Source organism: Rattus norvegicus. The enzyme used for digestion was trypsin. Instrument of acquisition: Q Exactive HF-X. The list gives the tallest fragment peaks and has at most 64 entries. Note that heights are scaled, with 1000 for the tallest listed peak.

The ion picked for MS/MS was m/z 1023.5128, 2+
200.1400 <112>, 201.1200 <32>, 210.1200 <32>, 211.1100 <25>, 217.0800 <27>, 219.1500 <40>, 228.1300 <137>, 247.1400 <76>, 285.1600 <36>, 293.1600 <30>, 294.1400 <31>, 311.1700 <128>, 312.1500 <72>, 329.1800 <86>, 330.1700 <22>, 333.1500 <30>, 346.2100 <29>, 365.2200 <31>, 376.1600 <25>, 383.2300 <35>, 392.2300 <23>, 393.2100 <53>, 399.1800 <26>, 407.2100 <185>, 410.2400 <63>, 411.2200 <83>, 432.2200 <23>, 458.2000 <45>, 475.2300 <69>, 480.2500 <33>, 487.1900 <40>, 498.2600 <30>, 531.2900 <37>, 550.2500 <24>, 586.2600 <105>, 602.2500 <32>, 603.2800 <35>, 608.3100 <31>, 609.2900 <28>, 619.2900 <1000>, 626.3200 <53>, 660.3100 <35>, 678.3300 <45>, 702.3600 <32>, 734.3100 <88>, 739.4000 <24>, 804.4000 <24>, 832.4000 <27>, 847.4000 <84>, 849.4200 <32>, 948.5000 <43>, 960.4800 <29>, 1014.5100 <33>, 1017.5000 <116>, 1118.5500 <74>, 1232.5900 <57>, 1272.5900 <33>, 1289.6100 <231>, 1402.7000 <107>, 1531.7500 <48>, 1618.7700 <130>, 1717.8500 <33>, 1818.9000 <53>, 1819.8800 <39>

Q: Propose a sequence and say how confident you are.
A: QVTVSELGNTGILDPDTMR
How sure: very strong, 99%

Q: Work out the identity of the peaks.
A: a2 at 200.1400; b2-H2O at 210.1200; b2-NH3 at 211.1100; internal SE at 217.0800; b2 at 228.1300; b3-H2O at 311.1700; b3-NH3 at 312.1500; b3 at 329.1800; y3 at 407.2100; b4-H2O at 410.2400; b4-NH3 at 411.2200; b5-NH3 at 498.2600; y5-NH3 at 602.2500; y5 at 619.2900; b6-H2O at 626.3200; y6 at 734.3100; b7-H2O at 739.4000; y7 at 847.4000; y8 at 960.4800; precursor-H2O++ at 1014.5100; y9 at 1017.5000; y10 at 1118.5500; y11 at 1232.5900; y12-NH3 at 1272.5900; y12 at 1289.6100; y13 at 1402.7000; y14 at 1531.7500; y15 at 1618.7700; y16 at 1717.8500; y17 at 1818.9000